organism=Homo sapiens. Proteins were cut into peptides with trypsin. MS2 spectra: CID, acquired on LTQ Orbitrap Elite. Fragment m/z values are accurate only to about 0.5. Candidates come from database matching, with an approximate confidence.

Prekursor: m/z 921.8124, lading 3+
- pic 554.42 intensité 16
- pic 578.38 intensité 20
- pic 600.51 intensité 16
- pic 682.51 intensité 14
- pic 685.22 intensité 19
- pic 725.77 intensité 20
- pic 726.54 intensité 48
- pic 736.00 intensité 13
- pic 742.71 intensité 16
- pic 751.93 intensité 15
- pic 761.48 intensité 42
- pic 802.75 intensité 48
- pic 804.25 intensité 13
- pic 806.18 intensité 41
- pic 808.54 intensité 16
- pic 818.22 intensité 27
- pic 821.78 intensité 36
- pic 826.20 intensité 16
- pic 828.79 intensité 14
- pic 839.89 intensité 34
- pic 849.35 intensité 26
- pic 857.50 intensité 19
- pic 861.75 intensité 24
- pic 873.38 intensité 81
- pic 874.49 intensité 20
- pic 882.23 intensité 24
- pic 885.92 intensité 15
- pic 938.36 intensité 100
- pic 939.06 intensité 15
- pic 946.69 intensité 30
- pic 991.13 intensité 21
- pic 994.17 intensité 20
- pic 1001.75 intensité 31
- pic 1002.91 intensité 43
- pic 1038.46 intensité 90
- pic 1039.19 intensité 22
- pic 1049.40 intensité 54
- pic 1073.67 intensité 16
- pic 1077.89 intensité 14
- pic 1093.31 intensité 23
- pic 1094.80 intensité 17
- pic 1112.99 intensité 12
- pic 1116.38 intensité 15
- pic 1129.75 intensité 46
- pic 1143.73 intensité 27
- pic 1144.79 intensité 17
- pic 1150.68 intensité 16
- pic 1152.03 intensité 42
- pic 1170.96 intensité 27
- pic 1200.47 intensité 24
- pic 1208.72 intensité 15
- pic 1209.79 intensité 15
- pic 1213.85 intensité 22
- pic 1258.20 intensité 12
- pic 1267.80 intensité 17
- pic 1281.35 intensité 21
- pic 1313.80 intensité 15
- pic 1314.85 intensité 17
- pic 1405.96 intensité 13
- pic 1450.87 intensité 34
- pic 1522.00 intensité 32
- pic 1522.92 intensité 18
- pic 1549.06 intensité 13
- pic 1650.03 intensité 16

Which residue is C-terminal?
It is arginine (R).

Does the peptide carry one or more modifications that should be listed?
No.

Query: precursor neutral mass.
2762.415 Da; that is (m/z − 1.00728) times 3.

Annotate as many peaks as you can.
600.51 -> y6 | 802.75 -> y8 | 1001.75 -> y10 | 1129.75 -> y11 | 1450.87 -> y14 | 1522.00 -> y15 | 761.48 -> y15^2 | 1650.03 -> y16 | 938.36 -> y18^2 | 1002.91 -> y19^2 | 1038.46 -> y20^2 | 1094.80 -> y21^2 | 1152.03 -> y22^2 | 1208.72 -> y23^2 | 1258.20 -> y24^2 | 1313.80 -> b12 | 818.22 -> b15^2 | 882.23 -> b16^2 | 1073.67 -> b20-18^2 | 1522.92 -> y15 13C

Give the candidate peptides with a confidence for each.
FTVNNLAEPQKAPSHQQATTAGSPLR, confident

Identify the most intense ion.
m/z 938.36 is identified as y18^2, representing the last 18 residues (PQKAPSHQQATTAGSPLR), charge 2+.

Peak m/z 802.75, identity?
At m/z 802.75: y8, corresponding to the last 8 residues (TTAGSPLR), charge 1+.

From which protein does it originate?
Coagulation factor V (F5, P12259), residues 786 to 811.